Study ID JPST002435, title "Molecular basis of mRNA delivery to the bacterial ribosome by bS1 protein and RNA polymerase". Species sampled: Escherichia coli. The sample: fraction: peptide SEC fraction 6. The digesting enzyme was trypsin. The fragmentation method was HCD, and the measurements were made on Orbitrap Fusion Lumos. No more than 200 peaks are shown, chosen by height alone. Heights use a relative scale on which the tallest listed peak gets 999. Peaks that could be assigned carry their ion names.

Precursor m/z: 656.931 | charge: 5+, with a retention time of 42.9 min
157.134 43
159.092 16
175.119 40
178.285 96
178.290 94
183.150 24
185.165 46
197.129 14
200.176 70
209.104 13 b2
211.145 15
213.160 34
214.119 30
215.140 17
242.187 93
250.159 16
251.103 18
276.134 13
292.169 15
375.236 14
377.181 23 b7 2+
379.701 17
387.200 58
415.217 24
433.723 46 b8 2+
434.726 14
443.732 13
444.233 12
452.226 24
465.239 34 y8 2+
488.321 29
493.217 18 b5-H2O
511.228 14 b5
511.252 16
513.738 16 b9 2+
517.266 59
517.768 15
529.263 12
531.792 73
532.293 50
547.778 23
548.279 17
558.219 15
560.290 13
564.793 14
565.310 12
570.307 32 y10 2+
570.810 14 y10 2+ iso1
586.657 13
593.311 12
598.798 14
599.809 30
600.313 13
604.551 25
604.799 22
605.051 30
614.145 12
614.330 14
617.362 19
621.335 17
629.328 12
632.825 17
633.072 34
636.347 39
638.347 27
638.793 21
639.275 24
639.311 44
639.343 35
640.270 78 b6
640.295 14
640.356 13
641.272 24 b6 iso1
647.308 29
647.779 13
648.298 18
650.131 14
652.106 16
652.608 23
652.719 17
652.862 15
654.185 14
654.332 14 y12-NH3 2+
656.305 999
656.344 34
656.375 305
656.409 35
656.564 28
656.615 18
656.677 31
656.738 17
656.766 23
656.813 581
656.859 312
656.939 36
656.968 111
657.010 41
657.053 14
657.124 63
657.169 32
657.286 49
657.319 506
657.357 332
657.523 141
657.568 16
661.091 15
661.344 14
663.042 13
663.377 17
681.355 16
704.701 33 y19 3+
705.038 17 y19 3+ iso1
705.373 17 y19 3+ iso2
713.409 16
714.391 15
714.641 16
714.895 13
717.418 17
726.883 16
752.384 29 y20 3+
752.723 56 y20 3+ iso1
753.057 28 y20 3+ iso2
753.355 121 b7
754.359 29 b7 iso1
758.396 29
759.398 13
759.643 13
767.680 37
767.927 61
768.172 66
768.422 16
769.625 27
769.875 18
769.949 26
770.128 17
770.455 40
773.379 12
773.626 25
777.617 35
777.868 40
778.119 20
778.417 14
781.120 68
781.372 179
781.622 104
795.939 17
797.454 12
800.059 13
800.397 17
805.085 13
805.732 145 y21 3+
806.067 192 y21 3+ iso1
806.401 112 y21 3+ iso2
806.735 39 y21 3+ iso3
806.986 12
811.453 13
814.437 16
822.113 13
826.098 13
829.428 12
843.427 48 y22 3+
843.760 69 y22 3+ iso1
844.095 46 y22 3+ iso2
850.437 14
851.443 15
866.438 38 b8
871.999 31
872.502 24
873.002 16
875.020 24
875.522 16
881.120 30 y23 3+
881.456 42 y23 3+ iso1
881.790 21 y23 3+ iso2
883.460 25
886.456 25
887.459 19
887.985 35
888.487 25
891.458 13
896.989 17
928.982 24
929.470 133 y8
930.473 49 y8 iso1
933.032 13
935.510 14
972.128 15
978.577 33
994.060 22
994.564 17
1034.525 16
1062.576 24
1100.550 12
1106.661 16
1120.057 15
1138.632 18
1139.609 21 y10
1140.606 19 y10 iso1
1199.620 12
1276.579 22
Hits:
- HATNSELLC[+57.0215]E[+14.0157]AFLHAFTGQPLPDDADLRK (prob. 35%)
Observed mass: 3279.619 Da